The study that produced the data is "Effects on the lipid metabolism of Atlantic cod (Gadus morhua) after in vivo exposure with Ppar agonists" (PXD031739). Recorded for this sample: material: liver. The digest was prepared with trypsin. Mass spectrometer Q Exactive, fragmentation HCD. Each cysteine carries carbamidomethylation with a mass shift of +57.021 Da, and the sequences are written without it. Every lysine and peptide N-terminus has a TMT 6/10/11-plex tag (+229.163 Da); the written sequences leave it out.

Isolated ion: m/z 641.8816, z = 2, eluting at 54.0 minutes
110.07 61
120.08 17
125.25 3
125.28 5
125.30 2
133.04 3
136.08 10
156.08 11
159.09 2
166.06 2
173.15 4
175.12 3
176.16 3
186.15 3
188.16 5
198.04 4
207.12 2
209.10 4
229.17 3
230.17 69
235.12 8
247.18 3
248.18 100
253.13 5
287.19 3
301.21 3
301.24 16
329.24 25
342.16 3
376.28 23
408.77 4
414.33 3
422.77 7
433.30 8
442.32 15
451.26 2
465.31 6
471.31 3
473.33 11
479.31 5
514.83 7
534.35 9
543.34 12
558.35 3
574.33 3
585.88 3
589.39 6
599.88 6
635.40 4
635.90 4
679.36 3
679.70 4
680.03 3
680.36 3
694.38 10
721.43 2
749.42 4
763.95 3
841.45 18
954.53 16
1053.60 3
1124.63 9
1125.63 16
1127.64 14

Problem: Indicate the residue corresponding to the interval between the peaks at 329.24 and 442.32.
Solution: The gap amounts to 113.08; the matching residue is leucine or isoleucine (L/I) at residue mass 113.08.

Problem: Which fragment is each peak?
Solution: 120.08 -> imm(F), 133.04 -> imm(C(cam)), 230.17 -> tag ion, 301.24 -> a1, 329.24 -> b1, 376.28 -> y1, 414.33 -> a2, 433.30 -> y2, 442.32 -> b2, 534.35 -> y3, 589.39 -> b3, 694.38 -> y4, 721.43 -> a4, 749.42 -> b4, 841.45 -> y5, 954.53 -> y6

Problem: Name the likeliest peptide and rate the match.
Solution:
1. VIFCTGK	99%

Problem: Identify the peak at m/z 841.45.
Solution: For m/z 841.45, the assignment is y5: the last 5 residues (FCTGK), charge 1+.

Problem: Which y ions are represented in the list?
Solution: y1, y2, y3, y4, y5 and y6.